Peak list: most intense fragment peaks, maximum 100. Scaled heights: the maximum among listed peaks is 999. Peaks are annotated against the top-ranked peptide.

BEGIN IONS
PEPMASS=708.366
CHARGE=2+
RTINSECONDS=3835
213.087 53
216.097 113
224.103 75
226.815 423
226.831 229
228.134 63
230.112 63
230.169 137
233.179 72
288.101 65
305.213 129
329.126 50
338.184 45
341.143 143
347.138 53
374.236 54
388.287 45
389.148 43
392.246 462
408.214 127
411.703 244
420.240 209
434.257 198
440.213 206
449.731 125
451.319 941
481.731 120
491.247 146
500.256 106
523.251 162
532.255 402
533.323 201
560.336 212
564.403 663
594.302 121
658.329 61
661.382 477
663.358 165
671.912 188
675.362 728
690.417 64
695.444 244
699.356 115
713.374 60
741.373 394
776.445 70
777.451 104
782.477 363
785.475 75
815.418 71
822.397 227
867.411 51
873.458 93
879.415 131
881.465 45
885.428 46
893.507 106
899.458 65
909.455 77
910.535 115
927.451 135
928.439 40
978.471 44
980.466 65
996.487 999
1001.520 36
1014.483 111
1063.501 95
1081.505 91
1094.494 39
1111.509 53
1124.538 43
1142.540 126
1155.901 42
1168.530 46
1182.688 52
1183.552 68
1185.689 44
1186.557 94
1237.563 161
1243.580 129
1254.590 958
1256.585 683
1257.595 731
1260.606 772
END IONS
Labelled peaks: 675.36 -> y5, 338.18 -> y5++, 909.46 -> y7 +SF, 996.49 -> y8 +S, 420.24 -> b1 +(+304.21)-D, 594.30 -> b3 +SS, 741.37 -> b4 +F, 927.45 -> b5 +W, 1014.48 -> b6 +S, 1142.54 -> b7 +Q, 658.33 -> y5-NH3, 978.47 -> y8-H2O, 1124.54 -> b7-H2O, 392.25 -> a1, 713.37 -> a4, 899.46 -> a5, 699.36 -> precursor-H2O++, 305.21 -> whole tag
Putative IDs:
  (+304.21)-DSSFWSQVR (prob. 0.99)
Modified residues: a TMTpro tag on the N-terminus | Calculated mass: 1414.7166 Da | Matched intensity: 24% | Cleavages seen: 7 of 8 | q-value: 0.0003 | Protein match: Haem-binding uptake Tiki superfamily ChaN domain-containing protein (Bd2106, Q6MLA7) | Measured neutral mass: 1414.717 Da

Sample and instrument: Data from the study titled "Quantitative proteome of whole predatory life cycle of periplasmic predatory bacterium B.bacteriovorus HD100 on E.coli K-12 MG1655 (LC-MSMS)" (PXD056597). Sample species: Bdellovibrio bacteriovorus HD100. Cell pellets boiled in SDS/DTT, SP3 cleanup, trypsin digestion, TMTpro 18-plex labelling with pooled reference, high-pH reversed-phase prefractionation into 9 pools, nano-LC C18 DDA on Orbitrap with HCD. Sample details: strain: HD100 and K-12 MG1655; material: cell pellet; genotype: wild type; medium: Ca/HEPES buffer. The sample was digested using trypsin. The measurements were made on Orbitrap Fusion Lumos.